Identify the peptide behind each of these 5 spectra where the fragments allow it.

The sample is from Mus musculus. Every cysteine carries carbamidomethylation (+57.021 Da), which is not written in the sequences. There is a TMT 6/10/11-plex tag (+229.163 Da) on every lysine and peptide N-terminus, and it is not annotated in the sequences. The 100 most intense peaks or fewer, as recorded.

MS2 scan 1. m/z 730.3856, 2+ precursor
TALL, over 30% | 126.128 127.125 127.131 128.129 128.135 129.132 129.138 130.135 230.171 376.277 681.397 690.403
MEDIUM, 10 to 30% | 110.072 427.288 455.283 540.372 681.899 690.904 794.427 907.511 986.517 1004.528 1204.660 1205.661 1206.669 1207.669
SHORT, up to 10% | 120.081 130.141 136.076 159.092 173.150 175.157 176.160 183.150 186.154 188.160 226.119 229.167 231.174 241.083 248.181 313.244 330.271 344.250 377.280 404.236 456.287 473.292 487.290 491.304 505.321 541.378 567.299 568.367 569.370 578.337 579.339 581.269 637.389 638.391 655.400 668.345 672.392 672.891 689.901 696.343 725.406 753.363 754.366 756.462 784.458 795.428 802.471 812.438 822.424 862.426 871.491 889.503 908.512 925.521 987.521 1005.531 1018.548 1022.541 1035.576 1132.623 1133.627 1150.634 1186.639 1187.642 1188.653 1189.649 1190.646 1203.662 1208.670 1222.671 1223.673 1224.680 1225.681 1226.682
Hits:
  PQLS(+79.97)FSDK	probable
  PQLSFS(+79.97)DK	unlikely
The fragments leave the site open.
Matched intensity: 70%
Order taken from the database: P1-Q2
Fragment annotation (first sequence): whole tag 230.171 | reporter 128.129 | reporter 128.135 | reporter 127.131 | reporter 126.128 | reporter 129.138 | reporter 130.135 | y1 376.277 | parent-H3PO4++ 681.397 | reporter 127.125 | reporter 129.132 | b2 455.283 | parent-H3PO4++ iso1 681.899 | b7-H3PO4 986.517 | a2 427.288 | y5-H3PO4 794.427 | y6-H3PO4 907.511 | a3 540.372 | b3 568.367 | b4-H3PO4 637.389 | y3 578.337 | y4 725.406 | b7-H3PO4 iso1 987.521 | y2 491.304 | whole tag iso1 231.174 | y6-H3PO4 iso1 908.512 | y1 iso1 377.280 | imm. F 120.081 | y5-H3PO4 iso1 795.428 | b5-H3PO4 784.458 | b2 iso1 456.287 | y7-H3PO4 1035.576 | reporter 130.141 | y3 iso1 579.339 | b4-H3PO4 iso1 638.391 | y2-H2O 473.292 | a3 iso1 541.378 | b3 iso1 569.370 | b6-H3PO4 871.491

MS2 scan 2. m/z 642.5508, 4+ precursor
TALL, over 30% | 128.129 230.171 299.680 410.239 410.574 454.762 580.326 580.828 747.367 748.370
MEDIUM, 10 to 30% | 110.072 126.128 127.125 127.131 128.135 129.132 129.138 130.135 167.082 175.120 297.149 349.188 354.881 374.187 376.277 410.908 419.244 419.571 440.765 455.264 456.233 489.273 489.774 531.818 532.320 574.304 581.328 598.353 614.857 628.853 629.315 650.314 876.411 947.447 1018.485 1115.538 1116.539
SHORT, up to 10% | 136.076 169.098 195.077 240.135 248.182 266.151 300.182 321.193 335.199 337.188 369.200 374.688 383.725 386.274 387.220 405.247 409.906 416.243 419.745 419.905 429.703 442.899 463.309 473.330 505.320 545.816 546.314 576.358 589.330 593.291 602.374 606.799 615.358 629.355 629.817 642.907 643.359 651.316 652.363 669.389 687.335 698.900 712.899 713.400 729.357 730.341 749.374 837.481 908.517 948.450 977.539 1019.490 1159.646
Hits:
  RPDAPAAS(+79.97)LS(+79.97)PPAAEPGHSGHR	confident
Matched intensity: 63%
Order taken from the database: P2-D3, S8-S10, G20-H21
Fragment annotation: b6-H2O++ 410.239 | y7 747.367 | b3++ 299.680 | reporter 128.129 | whole tag 230.171 | b7++ 454.762 | y7 iso1 748.370 | imm. H 110.072 | y4 456.233 | b8-H3PO4++ 489.273 | y1 175.120 | reporter 127.131 | b3 598.353 | y11 1115.538 | y7++ 374.187 | reporter 128.135 | b6++ 419.244 | reporter 130.135 | y6 650.314 | b10-H3PO4++ 629.315 | reporter 127.125 | y9 947.447 | reporter 126.128 | b7++ iso1 455.264 | reporter 129.138 | reporter 129.132 | y10 1018.485 | y8 876.411 | y11 iso1 1116.539 | b8-H3PO4++ iso1 489.774 | y5++ 297.149 | y7-NH3 730.341 | y5 593.291 | b10-H3PO4++ iso1 629.817 | y3 369.200 | b9-H3PO4++ 545.816 | internal APA 240.135 | b9-H3PO4++ iso1 546.314 | y9 iso1 948.450 | b8-H3PO4 977.539 | b7 908.517 | internal AP 169.098 | b4-NH3 652.363 | b6 837.481 | internal PPA 266.151 | y7++ iso1 374.688 | b5++ 383.725 | y7 iso2 749.374 | b3++ iso1 300.182 | y10 iso1 1019.490 | y6 iso1 651.316 | b4 669.389 | y8-H2O++ 429.703 | b4++ 335.199 | b6++ iso1 419.745 | y12++ 606.799 | b1 386.274 | internal PPAA 337.188 | y7-H2O 729.357

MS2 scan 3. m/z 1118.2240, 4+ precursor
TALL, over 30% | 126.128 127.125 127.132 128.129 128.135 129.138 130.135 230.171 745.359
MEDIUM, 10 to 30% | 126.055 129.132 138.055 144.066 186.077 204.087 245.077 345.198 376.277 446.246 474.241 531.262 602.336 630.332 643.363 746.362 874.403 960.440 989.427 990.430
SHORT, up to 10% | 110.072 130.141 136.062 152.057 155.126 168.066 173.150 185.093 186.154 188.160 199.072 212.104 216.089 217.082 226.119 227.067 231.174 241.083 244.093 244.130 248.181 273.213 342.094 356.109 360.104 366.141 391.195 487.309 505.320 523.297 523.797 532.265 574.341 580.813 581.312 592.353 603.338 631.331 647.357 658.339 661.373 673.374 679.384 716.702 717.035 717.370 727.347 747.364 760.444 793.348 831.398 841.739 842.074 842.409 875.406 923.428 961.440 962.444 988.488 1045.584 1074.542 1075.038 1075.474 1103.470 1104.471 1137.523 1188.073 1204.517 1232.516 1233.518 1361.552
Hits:
  DEGVDEDNEEEDEDMEDKEENEEDREVS(+79.97)SEK	likely
  DEGVDEDNEEEDEDMEDKEENEEDREVSS(+79.97)EK	unlikely
The fragments leave the site open.
Fragment annotation (first sequence): reporter 128.129 | reporter 127.132 | reporter 129.138 | whole tag 230.171 | reporter 128.135 | reporter 130.135 | reporter 126.128 | b5 745.359 | reporter 127.125 | reporter 129.132 | b7 989.427 | b1 345.198 | b4 630.332 | y1 376.277 | b3 531.262 | b2 474.241 | a4 602.336 | b5 iso1 746.362 | a2 446.246 | b7 iso1 990.430 | internal DE 245.077 | b6 874.403 | y2 505.320 | b8 1103.470 | b9 1232.516 | a7 961.440 | y7-H3PO4++ 523.297 | y4-H3PO4 661.373 | y3-H2O 574.341 | whole tag iso1 231.174 | b8 iso1 1104.471 | internal SE 217.082 | internal NE 244.093 | b4 iso1 631.331 | internal DED 360.104 | y8-H3PO4++ 580.813 | y7-H3PO4++ iso1 523.797 | a8 1075.474 | reporter 130.141 | internal DE-H2O 227.067 | y5-H3PO4 760.444 | b6 iso1 875.406 | y2-H2O 487.309 | b10 1361.552 | internal DED-H2O 342.094 | a4 iso1 603.338 | y12-H3PO4++ 831.398 | a5 717.370 | b5-H2O 727.347 | b5 iso2 747.364 | b9 iso1 1233.518 | internal SE-H2O 199.072 | y8-H3PO4++ iso1 581.312 | y3 592.353 | y14-H3PO4++ 1074.542 | b3 iso1 532.265 | a9 1204.517 | a7 iso1 962.444 | y14-H3PO4++ iso1 1075.038 | y7-H3PO4 1045.584

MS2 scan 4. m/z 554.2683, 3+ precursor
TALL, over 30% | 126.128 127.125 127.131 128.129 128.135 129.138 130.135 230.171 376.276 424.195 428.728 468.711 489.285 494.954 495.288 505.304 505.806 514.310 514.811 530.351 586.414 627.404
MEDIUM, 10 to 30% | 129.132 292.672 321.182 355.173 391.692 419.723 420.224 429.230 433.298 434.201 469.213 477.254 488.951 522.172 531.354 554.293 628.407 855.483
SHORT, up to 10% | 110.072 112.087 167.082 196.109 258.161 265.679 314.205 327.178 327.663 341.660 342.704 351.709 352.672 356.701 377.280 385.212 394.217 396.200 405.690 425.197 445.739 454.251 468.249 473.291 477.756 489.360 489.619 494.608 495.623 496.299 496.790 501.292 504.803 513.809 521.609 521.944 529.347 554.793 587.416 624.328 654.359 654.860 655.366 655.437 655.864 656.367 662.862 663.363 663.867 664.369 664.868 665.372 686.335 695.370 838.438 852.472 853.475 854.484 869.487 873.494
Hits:
  ERS(+79.97)GAGS(+79.97)PPGK	confident
Matched intensity: 45%
Order taken from the database: E1-R2, G4-A5
Fragment annotation: y3 530.351 | y1 376.276 | reporter 130.135 | reporter 126.128 | y4 627.404 | reporter 128.129 | reporter 127.131 | whole tag 230.171 | reporter 127.125 | b7-H3PO4++ 468.711 | reporter 129.138 | reporter 128.135 | y2 433.298 | y3 iso1 531.354 | reporter 129.132 | b7-H3PO4++ iso1 469.213 | b4-H3PO4++ 321.182 | y4 iso1 628.407 | b3-H3PO4++ 292.672 | b6++ 434.201 | y4++ 314.205 | y3++ 265.679 | b6-H3PO4++ 385.212 | b2++ 258.161 | b5++ 405.690 | b3++ 341.660 | parent-H3PO4+++ 521.609 | parent-H3PO4+++ iso1 521.944 | b5-H3PO4++ 356.701 | imm. R-NH3 112.087 | y1 iso1 377.280

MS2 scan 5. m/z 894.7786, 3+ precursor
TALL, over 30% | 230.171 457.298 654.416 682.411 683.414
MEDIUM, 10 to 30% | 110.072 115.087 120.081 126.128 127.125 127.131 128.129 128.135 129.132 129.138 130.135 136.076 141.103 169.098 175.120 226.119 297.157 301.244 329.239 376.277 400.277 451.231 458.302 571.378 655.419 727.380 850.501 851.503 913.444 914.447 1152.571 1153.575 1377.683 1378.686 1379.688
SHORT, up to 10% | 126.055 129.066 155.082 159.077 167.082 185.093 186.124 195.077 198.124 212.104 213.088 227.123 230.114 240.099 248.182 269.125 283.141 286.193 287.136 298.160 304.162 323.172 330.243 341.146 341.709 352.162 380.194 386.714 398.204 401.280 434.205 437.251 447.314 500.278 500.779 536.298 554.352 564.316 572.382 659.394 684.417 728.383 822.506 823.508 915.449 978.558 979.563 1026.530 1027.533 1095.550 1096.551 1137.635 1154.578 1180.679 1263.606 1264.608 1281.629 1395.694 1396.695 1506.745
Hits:
  VAGPQPAQTGAPQGS(+79.97)LGEYLFER	confident
Matched intensity: 81%
Order taken from the database: P6-A7, T9-S15, G17-E18
Fragment annotation: b5 682.411 | b3 457.298 | b5 iso1 683.414 | whole tag 230.171 | a5 654.416 | y3++ 226.119 | b1 329.239 | y12-H3PO4 iso1 1378.686 | reporter 130.135 | b2 400.277 | internal QPA 297.157 | y10-H3PO4 iso1 1153.575 | reporter 129.132 | y1 175.120 | y12-H3PO4 1377.683 | reporter 128.135 | reporter 129.138 | y10-H3PO4 1152.571 | reporter 127.125 | y7 913.444 | reporter 128.129 | reporter 126.128 | b3 iso1 458.302 | b7 850.501 | imm. F 120.081 | y12-H3PO4 iso2 1379.688 | a1 301.244 | a5 iso1 655.419 | reporter 127.131 | y5 727.380 | y7 iso1 914.447 | imm. Y 136.076 | internal PA 169.098 | y3 451.231 | b7 iso1 851.503 | internal PA-CO 141.103 | internal GPQ 283.141 | y5 iso1 728.383 | a7 822.506 | internal QT-H2O 212.104 | b5 iso2 684.417 | y8 1026.530 | y10-H3PO4 iso2 1154.578 | internal PQP 323.172 | y8 iso1 1027.533 | y4 564.316 | internal GPQP 380.194 | y2 304.162 | y2-NH3 287.136 | b8 978.558 | y9-H3PO4 iso1 1096.551 | b2 iso1 401.280 | internal QT 230.114 | y3-NH3 434.205 | internal TG 159.077 | y9-H3PO4 1095.550 | internal AG 129.066 | internal GP 155.082 | internal QPA iso1 298.160 | y7 iso2 915.449 | b4 554.352 | b8 iso1 979.563 | internal PAQT 398.204 | a7 iso1 823.508 | b1 iso1 330.243